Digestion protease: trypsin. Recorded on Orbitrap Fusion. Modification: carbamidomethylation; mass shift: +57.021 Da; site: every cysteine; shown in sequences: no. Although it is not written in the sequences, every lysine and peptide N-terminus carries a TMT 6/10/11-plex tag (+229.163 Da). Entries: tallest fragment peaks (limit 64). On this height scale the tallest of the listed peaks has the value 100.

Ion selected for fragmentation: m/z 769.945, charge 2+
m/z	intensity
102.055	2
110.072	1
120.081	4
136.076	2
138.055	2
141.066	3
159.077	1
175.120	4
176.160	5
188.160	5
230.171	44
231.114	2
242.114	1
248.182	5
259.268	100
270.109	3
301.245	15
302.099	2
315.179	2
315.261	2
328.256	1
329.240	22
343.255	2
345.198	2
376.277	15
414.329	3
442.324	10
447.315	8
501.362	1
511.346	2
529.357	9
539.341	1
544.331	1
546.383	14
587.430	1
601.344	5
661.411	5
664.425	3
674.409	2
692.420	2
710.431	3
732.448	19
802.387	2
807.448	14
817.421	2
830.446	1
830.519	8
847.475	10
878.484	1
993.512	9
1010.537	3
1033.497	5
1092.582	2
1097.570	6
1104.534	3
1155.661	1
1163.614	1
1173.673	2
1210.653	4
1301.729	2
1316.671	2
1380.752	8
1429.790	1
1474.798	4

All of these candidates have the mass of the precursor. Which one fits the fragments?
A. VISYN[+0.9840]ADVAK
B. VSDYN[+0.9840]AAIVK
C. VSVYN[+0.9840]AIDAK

Candidate A, VISYN[+0.9840]ADVAK. b and y ions matched in the spectrum: 18 for A, 4 for B and 6 for C.

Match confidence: confident, 99%
Fragment assignments: 136.076 imm Y | 230.171 intact tag | 301.245 a1 | 302.099 int N[+0.9840]AD | 329.240 b1 | 376.277 y1 | 414.329 a2 | 442.324 b2 | 447.315 y2 | 501.362 a3 | 511.346 b3-H2O | 529.357 b3 | 546.383 y3 | 661.411 y4 | 664.425 a4 | 674.409 b4-H2O | 692.420 b4 | 732.448 y5 | 807.448 b5 | 830.446 y6-NH3 | 847.475 y6 | 878.484 b6 | 993.512 b7 | 1010.537 y7 | 1092.582 b8 | 1097.570 y8 | 1163.614 b9 | 1210.653 y9